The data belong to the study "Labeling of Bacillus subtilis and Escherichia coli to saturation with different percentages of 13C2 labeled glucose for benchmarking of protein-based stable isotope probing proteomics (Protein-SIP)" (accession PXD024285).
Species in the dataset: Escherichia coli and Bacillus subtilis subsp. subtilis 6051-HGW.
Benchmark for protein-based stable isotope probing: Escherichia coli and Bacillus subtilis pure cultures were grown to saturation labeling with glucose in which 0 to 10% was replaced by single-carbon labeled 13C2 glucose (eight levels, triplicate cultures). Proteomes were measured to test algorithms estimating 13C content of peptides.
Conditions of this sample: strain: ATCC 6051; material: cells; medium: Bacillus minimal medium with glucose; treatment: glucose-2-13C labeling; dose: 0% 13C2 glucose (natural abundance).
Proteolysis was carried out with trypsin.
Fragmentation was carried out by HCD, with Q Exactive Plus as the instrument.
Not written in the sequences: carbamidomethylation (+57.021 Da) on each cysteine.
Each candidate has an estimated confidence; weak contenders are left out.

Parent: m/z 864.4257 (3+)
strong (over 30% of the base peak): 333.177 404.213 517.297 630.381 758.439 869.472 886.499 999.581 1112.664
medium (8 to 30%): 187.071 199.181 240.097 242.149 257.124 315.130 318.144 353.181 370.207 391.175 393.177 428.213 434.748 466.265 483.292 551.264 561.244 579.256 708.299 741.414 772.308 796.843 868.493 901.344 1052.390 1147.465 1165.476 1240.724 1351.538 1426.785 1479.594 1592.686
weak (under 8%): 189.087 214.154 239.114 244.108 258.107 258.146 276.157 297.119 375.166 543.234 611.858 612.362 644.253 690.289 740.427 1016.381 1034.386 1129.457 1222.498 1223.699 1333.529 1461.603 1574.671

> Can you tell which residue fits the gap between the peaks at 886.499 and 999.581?
gap=113.082; residue=leucine or isoleucine (L/I); residue mass=113.084

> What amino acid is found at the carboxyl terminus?
Lysine (K).

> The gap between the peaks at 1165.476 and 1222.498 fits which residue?
Delta = 57.022; match: glycine (G) (residue mass 57.021).

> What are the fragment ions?
276.157 = y2 +EK, 333.177 = y3 +G, 404.213 = y4 +A, 517.297 = y5 +L, 630.381 = y6 +I, 758.439 = y7 +Q, 886.499 = y8 +Q, 999.581 = y9 +I, 1112.664 = y10 +L, 1240.724 = y11 +Q, 1426.785 = y13 +GE, 189.087 = b2 +ST, 393.177 = b4 +FG, 579.256 = b5 +W, 708.299 = b6 +E, 1052.390 = b10, 1165.476 = b11 +L, 1222.498 = b12 +G, 1351.538 = b13 +E, 1479.594 = b14 +Q, 1592.686 = b15 +L, 258.146 = y2-H2O, 740.427 = y7-H2O, 741.414 = y7-NH3, 868.493 = y8-H2O, 869.472 = y8-NH3, 434.748 = y8-H2O++, 1223.699 = y11-NH3, 611.858 = y11-H2O++, 318.144 = b3-H2O, 375.166 = b4-H2O, 561.244 = b5-H2O, 690.289 = b6-H2O, 1034.386 = b10-H2O, 1147.465 = b11-H2O, 1333.529 = b13-H2O, 1574.671 = b15-H2O, 551.264 = a5, 187.071 = int. EG, 214.154 = int. QL-CO, 240.097 = int. EQ-H2O, 242.149 = int. QL, 244.108 = int. GW, 257.124 = int. QQ, 258.107 = int. EQ, 297.119 = int. GEQ-H2O, 315.130 = int. GEQ, 370.207 = int. IQQ, 391.175 = int. FGW, 428.213 = int. LGEQ, 483.292 = int. QLIQ, 612.362 = y11-H2O++ 13C

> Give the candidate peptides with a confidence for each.
STFGWEGDDGLGEQLIQQILAGEK [0.99]

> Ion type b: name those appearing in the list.
b2, b4, b5, b6, b10, b11, b12, b13, b14 and b15.